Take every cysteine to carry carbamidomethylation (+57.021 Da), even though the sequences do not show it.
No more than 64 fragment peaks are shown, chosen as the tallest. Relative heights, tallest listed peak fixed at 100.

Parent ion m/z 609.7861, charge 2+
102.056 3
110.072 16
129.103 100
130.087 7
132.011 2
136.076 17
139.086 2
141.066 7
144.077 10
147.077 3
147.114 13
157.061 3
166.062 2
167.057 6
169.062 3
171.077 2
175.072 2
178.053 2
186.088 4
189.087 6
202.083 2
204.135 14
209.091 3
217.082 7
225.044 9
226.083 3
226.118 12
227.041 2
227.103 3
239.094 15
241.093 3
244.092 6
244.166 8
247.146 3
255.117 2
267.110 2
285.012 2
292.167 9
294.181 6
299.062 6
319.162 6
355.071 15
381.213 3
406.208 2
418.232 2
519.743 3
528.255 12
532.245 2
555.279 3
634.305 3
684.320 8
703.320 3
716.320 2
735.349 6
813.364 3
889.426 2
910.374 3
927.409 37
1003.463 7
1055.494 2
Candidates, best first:
- YKNEESSSFK, confident, 99%
Modified residues: none
Elemental formula: C53H79N13O20
Theoretical neutral mass: 1217.5564 Da
Mass error: +1.0 ppm
Cleavages seen: 8 of 9
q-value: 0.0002
Species: Plasmodium falciparum
Measured neutral mass: 1217.558 Da
Interpreted peaks:
y1 147.11
y2 294.18
y3 381.21
y5 555.28
y6 684.32
y7 813.36
y8 927.41
y9 1055.49
y9++ 528.26
b2 292.17
b3 406.21
y1-H2O 129.10
y1-NH3 130.09
y8-NH3 910.37
y9-NH3++ 519.74
immonium E 102.06
immonium Y 136.08

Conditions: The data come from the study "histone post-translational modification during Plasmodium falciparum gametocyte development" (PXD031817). organism=Plasmodium falciparum 3D7. Enzyme used for proteolysis: trypsin. Acquired on Q Exactive Plus.